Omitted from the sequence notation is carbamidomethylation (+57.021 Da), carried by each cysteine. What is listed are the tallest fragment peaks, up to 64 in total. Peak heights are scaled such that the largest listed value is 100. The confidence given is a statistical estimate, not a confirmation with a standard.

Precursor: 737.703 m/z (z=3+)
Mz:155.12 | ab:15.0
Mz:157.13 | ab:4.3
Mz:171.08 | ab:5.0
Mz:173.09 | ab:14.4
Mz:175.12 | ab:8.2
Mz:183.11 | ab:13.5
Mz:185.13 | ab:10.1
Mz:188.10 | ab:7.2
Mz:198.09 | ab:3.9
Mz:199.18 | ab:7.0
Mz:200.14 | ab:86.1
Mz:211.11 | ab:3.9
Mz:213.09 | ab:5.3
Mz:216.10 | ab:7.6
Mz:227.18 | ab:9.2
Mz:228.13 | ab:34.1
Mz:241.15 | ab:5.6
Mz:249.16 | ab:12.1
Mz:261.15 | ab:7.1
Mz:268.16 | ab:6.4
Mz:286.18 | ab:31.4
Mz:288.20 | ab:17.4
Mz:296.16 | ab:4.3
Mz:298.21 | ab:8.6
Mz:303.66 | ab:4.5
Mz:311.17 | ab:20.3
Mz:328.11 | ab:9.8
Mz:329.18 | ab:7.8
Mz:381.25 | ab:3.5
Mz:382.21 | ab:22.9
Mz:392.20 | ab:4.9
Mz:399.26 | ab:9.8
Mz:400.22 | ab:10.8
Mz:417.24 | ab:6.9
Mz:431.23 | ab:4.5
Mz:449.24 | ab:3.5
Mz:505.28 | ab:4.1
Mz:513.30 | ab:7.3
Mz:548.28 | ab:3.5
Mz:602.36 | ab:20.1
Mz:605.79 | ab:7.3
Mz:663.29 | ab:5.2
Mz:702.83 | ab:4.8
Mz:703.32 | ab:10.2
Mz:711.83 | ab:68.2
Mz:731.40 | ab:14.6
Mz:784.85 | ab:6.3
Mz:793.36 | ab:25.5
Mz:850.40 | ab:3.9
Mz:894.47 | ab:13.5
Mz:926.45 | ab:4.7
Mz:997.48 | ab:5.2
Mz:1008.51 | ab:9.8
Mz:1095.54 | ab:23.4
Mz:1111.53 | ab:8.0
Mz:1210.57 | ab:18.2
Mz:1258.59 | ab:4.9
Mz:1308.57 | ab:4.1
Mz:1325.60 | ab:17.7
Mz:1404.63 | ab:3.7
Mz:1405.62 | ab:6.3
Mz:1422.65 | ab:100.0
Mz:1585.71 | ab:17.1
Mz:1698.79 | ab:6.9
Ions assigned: y1 +R at 175.12 | y2 +L at 288.20 | y3 +E at 417.24 | y5 +GK at 602.36 | y6 +E at 731.40 | y7 +Y at 894.47 | y8 +N at 1008.51 | y9 +S at 1095.54 | y9^2 at 548.28 | y10 +D at 1210.57 | y10^2 at 605.79 | y11 +D at 1325.60 | y12 +P at 1422.65 | y12^2 at 711.83 | y13 +Y at 1585.71 | y13^2 at 793.36 | y14 +L at 1698.79 | b2 +NI at 228.13 | b3 +T at 329.18 | b4 +A at 400.22 | b5 +I at 513.30 | y11-17 at 1308.57 | y12-18 at 1404.63 | y12-17 at 1405.62 | y12-18^2 at 702.83 | y12-17^2 at 703.32 | y13-17^2 at 784.85 | b2-17 at 211.11 | b3-18 at 311.17 | b4-18 at 382.21 | a2 at 200.14 | internal-AI-28 at 157.13 | internal-TA at 173.09 | internal-AI at 185.13 | internal-IL-28 at 199.18 | internal-PD at 213.09 | internal-IL at 227.18 | internal-ITA-18 at 268.16 | internal-ITA at 286.18 | internal-AIL at 298.21 | internal-PDD at 328.11 | internal-ITAI at 399.26
Best candidate: NITAILYPDDSNYEGKELR
Confidence: 99%
Formula: C97H151N25O34
Explained intensity: 84%
Backbone bonds with an ion: 16 of 18
Protein's organism: Streptococcus mutans
Precursor neutral mass: 2210.087 Da
Order not shown by the fragments: N1-I2, G15-K16

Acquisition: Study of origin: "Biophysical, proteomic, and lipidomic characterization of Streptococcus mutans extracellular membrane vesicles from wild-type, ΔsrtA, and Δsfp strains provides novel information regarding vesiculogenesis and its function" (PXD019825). The specimen is from Streptococcus mutans serotype C. Sample details: material: cytoplasmic membrane; medium: Terleckyj defined medium; genotype: wild type. Digestion of the proteins employed trypsin. Acquisition was done on Q Exactive HF.